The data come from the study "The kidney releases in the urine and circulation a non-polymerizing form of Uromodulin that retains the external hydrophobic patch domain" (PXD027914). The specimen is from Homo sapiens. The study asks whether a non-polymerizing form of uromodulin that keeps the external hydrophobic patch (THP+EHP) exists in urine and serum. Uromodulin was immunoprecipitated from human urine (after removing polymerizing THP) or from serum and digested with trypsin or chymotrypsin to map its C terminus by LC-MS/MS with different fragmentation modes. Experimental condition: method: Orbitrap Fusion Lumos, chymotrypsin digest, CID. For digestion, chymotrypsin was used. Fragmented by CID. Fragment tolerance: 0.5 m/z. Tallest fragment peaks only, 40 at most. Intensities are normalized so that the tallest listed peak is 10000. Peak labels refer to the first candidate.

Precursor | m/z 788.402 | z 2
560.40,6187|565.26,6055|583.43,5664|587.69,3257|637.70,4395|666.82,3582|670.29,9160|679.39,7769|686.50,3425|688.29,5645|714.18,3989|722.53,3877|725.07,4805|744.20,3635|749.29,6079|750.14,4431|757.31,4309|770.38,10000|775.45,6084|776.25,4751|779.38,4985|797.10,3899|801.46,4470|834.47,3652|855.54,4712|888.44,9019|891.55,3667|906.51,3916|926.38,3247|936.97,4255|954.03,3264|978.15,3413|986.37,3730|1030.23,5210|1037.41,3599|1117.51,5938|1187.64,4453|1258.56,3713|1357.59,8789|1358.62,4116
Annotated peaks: b5 560.40 | b6-H2O 670.29 | b6 688.29 | b7 775.45 | prec-H2O²⁺ 779.38 | y8 801.46 | y9 888.44 | y11 1117.51 | b11 1187.64 | b12 1258.56 | b13 1357.59 | b13 iso1 1358.62
Shortlist:
1. DIVMTQSPDSLAVSL | 0.99
Theoretical neutral mass: 1574.7862 Da; Bond coverage: 7 of 14; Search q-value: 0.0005; Protein's organism: Homo sapiens; Observed mass: 1574.789 Da; Peptide ends: one end was not made by the enzyme; Stretches of unproven order: D1-M4, P8-L11, S14-L15